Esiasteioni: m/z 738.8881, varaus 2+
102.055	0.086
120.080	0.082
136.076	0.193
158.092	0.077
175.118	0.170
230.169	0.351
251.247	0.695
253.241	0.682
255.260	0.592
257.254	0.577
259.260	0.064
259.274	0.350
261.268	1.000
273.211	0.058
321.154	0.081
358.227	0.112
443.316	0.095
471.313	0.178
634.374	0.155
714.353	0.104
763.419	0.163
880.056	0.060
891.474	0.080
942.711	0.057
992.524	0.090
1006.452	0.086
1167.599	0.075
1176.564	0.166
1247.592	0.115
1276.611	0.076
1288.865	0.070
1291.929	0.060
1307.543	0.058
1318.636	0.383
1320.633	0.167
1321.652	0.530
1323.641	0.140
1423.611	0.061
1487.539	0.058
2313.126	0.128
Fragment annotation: 102.055: imm. E; 120.080: imm. F; 136.076: imm. Y; 158.092: y1-17; 175.118: y1; 230.169: intact tag; 273.211: a1; 321.154: y2-17; 358.227: b2; 443.316: a3; 471.313: b3; 634.374: b4; 714.353: y5; 763.419: b5; 891.474: b6; 992.524: b7; 1006.452: y7; 1176.564: y9
Rank 1: [TMT6plex]-AGIYEQTFYR
Confidence in the match: 0.99
PTMs: a TMT 6/10/11-plex tag on the N-terminus
Chemical formula: C66[13C]4H102N15[15N]O19
Theoretical neutral mass: 1475.7612 Da
Intensity explained: 28%
Bonds covered: 8 of 9
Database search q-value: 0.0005
Precursor neutral mass: 1475.762 Da
Residues whose order the peaks leave open: F8-Y9

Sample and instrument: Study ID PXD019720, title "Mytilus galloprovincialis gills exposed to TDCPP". Organism of origin: Mytilus galloprovincialis. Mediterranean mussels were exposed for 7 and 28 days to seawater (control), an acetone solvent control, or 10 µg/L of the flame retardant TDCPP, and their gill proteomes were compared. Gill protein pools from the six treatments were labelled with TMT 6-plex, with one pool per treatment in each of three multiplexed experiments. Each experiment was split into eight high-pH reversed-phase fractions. Gill proteins extracted in urea/thiourea/CHAPS, pooled (4 gills), acetone-precipitated, reduced, alkylated, trypsin-digested, TMT6plex-labelled, high-pH reversed-phase fractionated (8 fractions); nanoLC-MS/MS on an LTQ Orbitrap Elite. The sample: run type: fraction series; material: gills; mixed conditions: control, solvent control (acetone) and TDCPP 10 µg/L at 7 and 28 days; extract: high pH reversed-phase peptide fraction; fraction: fraction 4. The proteins had been digested by trypsin. Instrument of acquisition: LTQ Orbitrap Elite.